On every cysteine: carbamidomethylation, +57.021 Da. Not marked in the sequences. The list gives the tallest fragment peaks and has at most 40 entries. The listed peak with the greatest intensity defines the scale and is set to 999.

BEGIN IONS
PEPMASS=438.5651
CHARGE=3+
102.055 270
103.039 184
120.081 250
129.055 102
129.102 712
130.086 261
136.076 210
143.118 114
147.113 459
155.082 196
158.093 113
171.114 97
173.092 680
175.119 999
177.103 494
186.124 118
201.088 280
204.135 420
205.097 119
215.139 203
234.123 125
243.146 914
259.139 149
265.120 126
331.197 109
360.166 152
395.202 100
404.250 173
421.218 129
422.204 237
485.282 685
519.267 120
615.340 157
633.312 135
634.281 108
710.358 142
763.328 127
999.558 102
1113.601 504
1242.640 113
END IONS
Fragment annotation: 129.10: y1-18 | 173.09: a2 | 1113.60: y10 | 147.11: y1 | 204.14: y2 | 201.09: b2 | 102.06: imm(E) | 130.09: y1-17 | 404.25: y4 | 186.12: y2-18 | 1242.64: y11 | 999.56: y9
Peptide call: AENLRNPDSLGK - confident, 99%
Modifications: none
Molecular formula: C54H92N18O20
Theoretical neutral mass: 1312.6735 Da
Precursor mass error: -0.0 ppm
Share of listed intensity explained: 38%
Cleavages seen: 6 of 11
Protein: Tricalbin-2 (TCB2, P48231)
Location: 659-670
Species: Saccharomyces cerevisiae
Neutral mass: 1312.673 Da

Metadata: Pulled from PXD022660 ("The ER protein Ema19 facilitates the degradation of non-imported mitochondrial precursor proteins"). Species listed for the study: Chlamydomonas reinhardtii and Saccharomyces cerevisiae. The digestion used trypsin. These spectra were measured on Q Exactive HF. Charge deconvolution was applied to those fragments whose charge was readable.